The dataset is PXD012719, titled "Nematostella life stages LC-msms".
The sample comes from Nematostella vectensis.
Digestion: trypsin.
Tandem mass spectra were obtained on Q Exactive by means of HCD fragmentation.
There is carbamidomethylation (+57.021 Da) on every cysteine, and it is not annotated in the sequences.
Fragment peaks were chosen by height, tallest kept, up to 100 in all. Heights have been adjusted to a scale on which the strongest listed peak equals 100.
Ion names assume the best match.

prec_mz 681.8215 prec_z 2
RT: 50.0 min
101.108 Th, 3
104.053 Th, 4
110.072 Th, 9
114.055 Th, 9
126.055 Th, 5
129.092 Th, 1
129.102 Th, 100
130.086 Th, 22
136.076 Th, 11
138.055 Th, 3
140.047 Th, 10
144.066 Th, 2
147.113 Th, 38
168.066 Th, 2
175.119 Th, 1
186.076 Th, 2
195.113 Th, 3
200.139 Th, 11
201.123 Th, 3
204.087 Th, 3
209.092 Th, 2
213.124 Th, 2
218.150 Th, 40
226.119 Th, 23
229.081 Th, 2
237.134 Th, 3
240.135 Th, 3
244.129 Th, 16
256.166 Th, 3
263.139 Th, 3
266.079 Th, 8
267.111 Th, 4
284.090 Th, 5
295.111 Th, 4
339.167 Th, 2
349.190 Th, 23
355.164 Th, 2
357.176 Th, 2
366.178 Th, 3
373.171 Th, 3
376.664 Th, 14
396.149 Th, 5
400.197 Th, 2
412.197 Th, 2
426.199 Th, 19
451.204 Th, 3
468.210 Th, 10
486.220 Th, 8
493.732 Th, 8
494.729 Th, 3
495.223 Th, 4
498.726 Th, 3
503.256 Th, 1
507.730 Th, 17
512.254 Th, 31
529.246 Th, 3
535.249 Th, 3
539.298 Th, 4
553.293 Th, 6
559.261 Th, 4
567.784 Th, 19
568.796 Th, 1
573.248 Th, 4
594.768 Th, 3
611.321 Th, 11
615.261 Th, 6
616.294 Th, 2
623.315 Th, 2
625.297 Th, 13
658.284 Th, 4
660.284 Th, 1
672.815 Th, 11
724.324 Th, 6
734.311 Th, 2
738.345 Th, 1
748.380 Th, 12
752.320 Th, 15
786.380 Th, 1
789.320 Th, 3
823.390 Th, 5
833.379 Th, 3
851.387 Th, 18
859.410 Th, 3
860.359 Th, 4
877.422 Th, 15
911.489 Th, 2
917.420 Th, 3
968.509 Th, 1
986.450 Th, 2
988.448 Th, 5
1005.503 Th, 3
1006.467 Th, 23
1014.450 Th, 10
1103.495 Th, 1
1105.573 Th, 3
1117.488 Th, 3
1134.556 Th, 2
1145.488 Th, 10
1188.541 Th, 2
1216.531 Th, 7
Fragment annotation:
m/z 101.11: imm. K
m/z 104.05: imm. M
m/z 110.07: imm. H
m/z 114.06: b1
m/z 129.10: y1-H2O
m/z 130.09: y1-NH3
m/z 136.08: imm. Y
m/z 147.11: y1
m/z 200.14: y2-H2O
m/z 201.12: y2-NH3
m/z 218.15: y2
m/z 229.08: b2
m/z 237.13: int HV
m/z 244.13: int DK
m/z 263.14: int VY
m/z 295.11: int YM
m/z 339.17: b3-H2O
m/z 349.19: y3
m/z 355.16: int DKE-H2O
m/z 357.18: b3
m/z 366.18: y6-NH3++
m/z 373.17: int DKE
m/z 376.66: b6++
m/z 396.15: int EEH
m/z 400.20: int HVY
m/z 426.20: b7++
m/z 468.21: b4-H2O
m/z 486.22: b4
m/z 494.73: y8-H2O++
m/z 495.22: y4-NH3
m/z 498.73: b8-H2O++
m/z 507.73: b8++
m/z 512.25: y4
m/z 567.78: y9++
m/z 573.25: b9++
m/z 611.32: y5
m/z 615.26: b5
m/z 616.29: y10-H2O++
m/z 625.30: y10++
m/z 672.82: precursor-H2O++
m/z 724.32: a6
m/z 734.31: b6-H2O
m/z 748.38: y6
m/z 752.32: b6
m/z 823.39: a7
m/z 833.38: b7-H2O
m/z 851.39: b7
m/z 859.41: y7-H2O
m/z 877.42: y7
m/z 988.45: y8-H2O
m/z 1006.47: y8
m/z 1014.45: b8
m/z 1134.56: y9
m/z 1145.49: b9
m/z 1188.54: a10
m/z 1216.53: b10
Ranking:
1) [+42.0106]-ADKEEHVYMAK (prob. 0.99)
Elemental formula: C59H91N15O20S | Error: -0.1 ppm | Protein: 14-3-3 domain-containing protein (NEMVEDRAFT_v1g104509, A7S4S2) | Precursor neutral mass: 1361.628 Da | Residues whose order the peaks leave open: none